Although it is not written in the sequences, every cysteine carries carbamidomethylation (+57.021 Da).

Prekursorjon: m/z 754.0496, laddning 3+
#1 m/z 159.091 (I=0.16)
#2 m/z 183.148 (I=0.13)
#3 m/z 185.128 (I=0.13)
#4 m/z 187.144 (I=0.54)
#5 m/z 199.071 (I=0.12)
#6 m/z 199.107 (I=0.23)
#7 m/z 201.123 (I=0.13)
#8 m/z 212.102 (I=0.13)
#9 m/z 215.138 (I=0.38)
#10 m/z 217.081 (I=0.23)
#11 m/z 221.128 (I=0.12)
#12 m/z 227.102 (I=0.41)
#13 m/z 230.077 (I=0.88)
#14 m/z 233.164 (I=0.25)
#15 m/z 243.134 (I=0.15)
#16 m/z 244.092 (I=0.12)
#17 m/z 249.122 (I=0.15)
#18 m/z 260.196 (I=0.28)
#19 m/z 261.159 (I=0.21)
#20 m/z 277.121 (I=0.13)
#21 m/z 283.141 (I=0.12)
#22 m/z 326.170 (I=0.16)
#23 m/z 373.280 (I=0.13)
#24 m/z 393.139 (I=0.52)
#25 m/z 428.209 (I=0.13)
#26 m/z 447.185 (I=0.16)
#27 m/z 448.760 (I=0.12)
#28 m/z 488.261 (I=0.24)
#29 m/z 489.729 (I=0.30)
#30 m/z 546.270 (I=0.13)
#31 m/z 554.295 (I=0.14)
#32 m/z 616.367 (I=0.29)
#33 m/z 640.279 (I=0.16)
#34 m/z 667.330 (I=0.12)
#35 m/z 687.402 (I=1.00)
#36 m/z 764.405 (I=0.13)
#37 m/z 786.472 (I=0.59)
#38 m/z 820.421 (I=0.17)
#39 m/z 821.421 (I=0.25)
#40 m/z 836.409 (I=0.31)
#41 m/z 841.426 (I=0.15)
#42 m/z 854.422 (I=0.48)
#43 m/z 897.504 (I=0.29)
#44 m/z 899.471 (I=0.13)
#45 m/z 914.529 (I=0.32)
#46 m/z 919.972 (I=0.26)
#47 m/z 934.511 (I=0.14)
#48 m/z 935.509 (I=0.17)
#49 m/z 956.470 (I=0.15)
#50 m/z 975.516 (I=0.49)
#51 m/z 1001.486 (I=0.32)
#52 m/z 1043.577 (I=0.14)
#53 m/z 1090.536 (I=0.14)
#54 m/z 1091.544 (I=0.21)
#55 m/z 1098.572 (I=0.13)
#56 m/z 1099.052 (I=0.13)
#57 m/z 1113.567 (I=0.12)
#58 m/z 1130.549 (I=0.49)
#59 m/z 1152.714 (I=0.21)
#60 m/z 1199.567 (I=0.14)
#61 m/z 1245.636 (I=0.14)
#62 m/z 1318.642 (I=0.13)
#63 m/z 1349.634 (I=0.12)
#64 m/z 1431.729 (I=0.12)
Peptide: KGFCFITFESEQVANELLK (0.99)
Formula: C103H158N24O31S
Monoisotopic mass: 2259.1246 Da
Intensity explained: 33%
Bond coverage: 9 of 18
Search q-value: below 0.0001
Organism: Nasonia vitripennis
Order not shown by the fragments: K1-T7, E9-S10, N15-E16, L18-K19
Identified fragments: y3²⁺ (187.144); y2 (260.196); y3 (373.280); y8-H2O²⁺ (448.760); y5 (616.367); y6 (687.402); y7 (786.472); b7-H2O (836.409); b7 (854.422); y8-NH3 (897.504); y8 (914.529); b8 (1001.486); y9 (1043.577); y10-NH3 (1113.567)

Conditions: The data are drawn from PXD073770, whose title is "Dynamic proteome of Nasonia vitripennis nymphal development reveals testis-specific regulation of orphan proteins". The sample originates from Nasonia vitripennis. The digesting enzyme was trypsin. Tandem mass spectra were obtained on Q Exactive HF.